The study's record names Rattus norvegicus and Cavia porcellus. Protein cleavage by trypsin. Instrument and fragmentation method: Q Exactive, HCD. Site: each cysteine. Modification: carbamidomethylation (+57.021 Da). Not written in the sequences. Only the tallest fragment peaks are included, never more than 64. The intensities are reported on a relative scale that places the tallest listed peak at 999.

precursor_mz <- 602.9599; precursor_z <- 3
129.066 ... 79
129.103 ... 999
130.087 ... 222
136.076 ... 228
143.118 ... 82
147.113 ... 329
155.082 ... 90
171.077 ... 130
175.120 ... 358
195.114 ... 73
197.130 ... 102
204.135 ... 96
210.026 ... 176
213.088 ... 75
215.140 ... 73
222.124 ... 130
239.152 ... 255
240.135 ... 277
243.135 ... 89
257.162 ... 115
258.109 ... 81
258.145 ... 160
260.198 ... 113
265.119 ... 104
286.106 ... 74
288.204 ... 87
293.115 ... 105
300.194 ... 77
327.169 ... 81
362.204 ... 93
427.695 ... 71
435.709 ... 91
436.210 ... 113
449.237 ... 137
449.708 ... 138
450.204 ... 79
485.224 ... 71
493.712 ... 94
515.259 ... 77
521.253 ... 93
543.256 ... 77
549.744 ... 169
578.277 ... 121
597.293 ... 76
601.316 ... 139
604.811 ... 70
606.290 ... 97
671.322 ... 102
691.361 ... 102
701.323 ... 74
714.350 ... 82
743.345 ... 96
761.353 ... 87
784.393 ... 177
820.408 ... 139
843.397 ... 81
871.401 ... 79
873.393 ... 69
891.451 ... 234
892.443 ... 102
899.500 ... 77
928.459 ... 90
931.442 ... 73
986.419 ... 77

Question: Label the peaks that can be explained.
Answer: 129.10 = y1-H2O, 147.11 = y1, 240.14 = b2-NH3, 239.15 = b2-H2O, 891.45 = y8, 136.08 = immonium Y, 130.09 = y1-NH3, 549.74 = b9-H2O 2+, 258.15 = y2-NH3, 820.41 = y7, 449.71 = b7-H2O 2+, 449.24 = y4, 578.28 = y5, 257.16 = b2, 691.36 = y6, 606.29 = b10-H2O 2+, 362.20 = y3, 761.35 = b6-H2O, 450.20 = b7-NH3 2+, 485.22 = b8-H2O 2+

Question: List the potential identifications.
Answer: QKYEETHAELESSQK, 99%

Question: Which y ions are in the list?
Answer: y1, y3, y4, y5, y6, y7 and y8.

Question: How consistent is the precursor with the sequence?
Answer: The calculated m/z equals 602.9550; accordingly, the error equals +8.1 ppm.